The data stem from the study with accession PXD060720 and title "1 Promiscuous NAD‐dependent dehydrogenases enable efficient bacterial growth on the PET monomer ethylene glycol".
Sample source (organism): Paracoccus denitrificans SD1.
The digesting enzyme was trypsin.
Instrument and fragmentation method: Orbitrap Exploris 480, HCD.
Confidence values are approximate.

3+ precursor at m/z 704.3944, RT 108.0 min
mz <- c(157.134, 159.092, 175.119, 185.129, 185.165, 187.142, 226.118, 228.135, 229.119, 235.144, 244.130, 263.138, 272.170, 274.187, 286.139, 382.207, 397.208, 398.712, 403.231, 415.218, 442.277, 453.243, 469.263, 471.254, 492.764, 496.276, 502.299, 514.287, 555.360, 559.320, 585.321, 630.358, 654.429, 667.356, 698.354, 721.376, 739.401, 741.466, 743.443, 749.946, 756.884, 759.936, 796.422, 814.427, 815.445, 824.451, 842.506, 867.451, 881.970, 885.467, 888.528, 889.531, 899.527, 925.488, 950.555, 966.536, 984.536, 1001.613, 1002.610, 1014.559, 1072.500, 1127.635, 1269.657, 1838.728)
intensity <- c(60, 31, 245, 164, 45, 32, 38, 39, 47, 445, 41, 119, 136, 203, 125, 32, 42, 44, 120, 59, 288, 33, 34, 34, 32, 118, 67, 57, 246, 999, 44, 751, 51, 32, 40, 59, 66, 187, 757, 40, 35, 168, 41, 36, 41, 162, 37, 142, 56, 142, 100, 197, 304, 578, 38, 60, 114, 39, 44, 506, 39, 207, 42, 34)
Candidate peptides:
1. LAETVATAGAVIDGVLAGVEVR, very strong
Chemical formula: C92H159N25O31 | Precursor mass error: -1.0 ppm | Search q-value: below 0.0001 | Protein match: (Glutamate--ammonia-ligase) adenylyltransferase (Pden_2167, A1B415) | Organism: Paracoccus denitrificans
Annotated peaks:
ion	m/z
y5+	559.32
y7+	743.44
y6+	630.36
y10+	1014.56
y9+	899.53
y1+	175.12
y11+	1127.64
y2+	274.19
b2+	185.13
b10-H2O+	867.45
b10+	885.47
int(IDG)	286.14
y3+	403.23
b5-H2O+	496.28
b11+	984.54
y4+	502.30
b8-H2O+	739.40
b11-H2O+	966.54
a2+	157.13
b4+	415.22
b5+	514.29
int(ID)	229.12
b6+	585.32
b14+	1269.66
b4-H2O+	397.21
int(ATA)	244.13
b9-H2O+	796.42
int(GAV)	228.14
int(ATA-H2O)	226.12
y8+	842.51
b9+	814.43